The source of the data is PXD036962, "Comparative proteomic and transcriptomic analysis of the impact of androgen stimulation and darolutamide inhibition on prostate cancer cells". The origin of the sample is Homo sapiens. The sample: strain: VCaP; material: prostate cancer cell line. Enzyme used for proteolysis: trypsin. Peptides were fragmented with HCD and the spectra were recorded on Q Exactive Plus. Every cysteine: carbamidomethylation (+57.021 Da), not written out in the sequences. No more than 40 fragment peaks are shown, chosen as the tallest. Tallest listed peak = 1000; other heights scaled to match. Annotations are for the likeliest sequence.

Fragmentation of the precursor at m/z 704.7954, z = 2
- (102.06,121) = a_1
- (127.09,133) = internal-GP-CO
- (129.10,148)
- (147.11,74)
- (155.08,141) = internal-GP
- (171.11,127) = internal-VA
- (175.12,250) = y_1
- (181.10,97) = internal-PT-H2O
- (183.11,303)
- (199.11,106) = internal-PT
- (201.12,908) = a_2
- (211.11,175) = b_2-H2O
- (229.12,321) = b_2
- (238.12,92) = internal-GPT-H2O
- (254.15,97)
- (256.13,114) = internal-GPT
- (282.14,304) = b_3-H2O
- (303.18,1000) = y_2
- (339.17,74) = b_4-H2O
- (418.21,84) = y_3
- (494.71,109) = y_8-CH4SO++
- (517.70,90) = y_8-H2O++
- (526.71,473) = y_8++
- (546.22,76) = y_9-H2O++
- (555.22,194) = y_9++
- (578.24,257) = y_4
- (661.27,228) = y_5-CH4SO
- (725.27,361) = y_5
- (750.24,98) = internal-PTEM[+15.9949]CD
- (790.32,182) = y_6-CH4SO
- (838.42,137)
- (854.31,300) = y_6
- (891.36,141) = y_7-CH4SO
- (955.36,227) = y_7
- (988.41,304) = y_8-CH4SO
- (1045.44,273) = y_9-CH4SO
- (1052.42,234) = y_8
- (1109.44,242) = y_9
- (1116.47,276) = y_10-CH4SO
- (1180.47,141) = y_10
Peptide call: EVAGPTEM[+15.9949]CDQR, probability 0.99
Modified residues: oxidation on M8
Formula: C54H89N17O23S2
Precursor error: +0.3 ppm
Intensity explained: 92%
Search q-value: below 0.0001